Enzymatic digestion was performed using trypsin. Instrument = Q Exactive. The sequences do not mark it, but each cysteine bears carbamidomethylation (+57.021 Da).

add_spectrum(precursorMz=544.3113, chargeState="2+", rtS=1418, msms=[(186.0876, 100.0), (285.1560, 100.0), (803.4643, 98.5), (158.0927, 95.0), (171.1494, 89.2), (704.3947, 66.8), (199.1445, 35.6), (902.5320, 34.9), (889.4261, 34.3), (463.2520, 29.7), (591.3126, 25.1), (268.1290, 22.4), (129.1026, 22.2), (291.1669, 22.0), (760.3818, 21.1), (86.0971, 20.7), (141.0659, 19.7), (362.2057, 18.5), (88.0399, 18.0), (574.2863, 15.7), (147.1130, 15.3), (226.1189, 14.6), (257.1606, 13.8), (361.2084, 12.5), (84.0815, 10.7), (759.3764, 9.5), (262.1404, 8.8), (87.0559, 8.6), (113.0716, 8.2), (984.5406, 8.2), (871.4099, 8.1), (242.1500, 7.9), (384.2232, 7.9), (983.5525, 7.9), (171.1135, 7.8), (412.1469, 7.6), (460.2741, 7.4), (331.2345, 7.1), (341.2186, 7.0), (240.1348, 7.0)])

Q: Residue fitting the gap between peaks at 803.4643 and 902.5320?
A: Delta = 99.0677; match: valine (V) (residue mass 99.0684).

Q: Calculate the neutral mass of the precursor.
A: Applying (m/z − 1.00728) × 2 yields 1086.608 Da.

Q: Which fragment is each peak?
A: 147.11 = y1 | 291.17 = y3 | 362.21 = y4 | 463.25 = y5 | 591.31 = y6 | 704.39 = y7 | 803.46 = y8 | 902.53 = y9 | 186.09 = b2 | 285.16 = b3 | 384.22 = b4 | 129.10 = y1-18 | 574.29 = y6-17 | 268.13 = b3-17 | 87.06 = a1 | 158.09 = a2 | 257.16 = a3 | 171.11 = int(AV) | 242.15 = int(IQ) | 341.22 = int(VIQ) | 84.08 = imm(K-17) | 86.10 = imm(L/I)

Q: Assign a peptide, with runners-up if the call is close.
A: {"NAVVIQTASGK": 0.99}
Further peaks fit a co-eluting peptide: VVEGQDVVDK [z=2] - 199.14 = b2 | 262.14 = y2 | 361.21 = y3 | 460.27 = y4 | 760.38 = y7 | 889.43 = y8